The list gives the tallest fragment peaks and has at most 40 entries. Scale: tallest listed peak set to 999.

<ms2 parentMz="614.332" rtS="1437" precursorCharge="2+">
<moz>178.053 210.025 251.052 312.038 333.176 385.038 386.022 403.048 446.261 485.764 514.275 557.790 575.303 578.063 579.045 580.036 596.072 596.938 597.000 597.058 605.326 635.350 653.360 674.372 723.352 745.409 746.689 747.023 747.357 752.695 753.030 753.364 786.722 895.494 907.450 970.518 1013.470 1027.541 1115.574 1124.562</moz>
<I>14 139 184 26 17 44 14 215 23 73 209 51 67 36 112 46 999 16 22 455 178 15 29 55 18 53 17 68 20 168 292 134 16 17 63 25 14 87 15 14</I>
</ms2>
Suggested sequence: LSGPQAVEIADK, probability 0.99
Share of listed intensity explained: 22%
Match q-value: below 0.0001
Protein match: tRNA modification GTPase MnmE (mnmE, Q931E1)
Organism: Staphylococcus aureus
Neutral mass: 1226.649 Da
Stretches of unproven order: P4-Q5, A10-K12
Assignments: 514.275 y10(2+), 605.326 precursor-H2O(2+), 1027.541 y10, 485.764 y9(2+), 575.303 y5, 674.372 y6, 745.409 y7, 557.790 y11(2+), 653.360 b7, 970.518 y9, 446.261 y4, 333.176 y3, 895.494 b9, 635.350 b7-H2O

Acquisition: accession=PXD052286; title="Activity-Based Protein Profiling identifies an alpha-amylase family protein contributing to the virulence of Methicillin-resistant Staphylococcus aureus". The sample was sourced from Staphylococcus aureus. Activity-based protein profiling was used to find active retaining glycosidases in methicillin-resistant Staphylococcus aureus as possible drug targets. Live USA300 JE2 cells were labelled with a cocktail of three biotinylated glycosidase probes or with DMSO vehicle, in three biological replicates, and the probe-bound proteins were enriched on streptavidin and identified by LC-MS/MS. Candidate enzymes were then tested by CRISPRi silencing for growth, biofilm formation and virulence. For digestion, trypsin was used. Precursors were fragmented using CID; instrument: LTQ Orbitrap.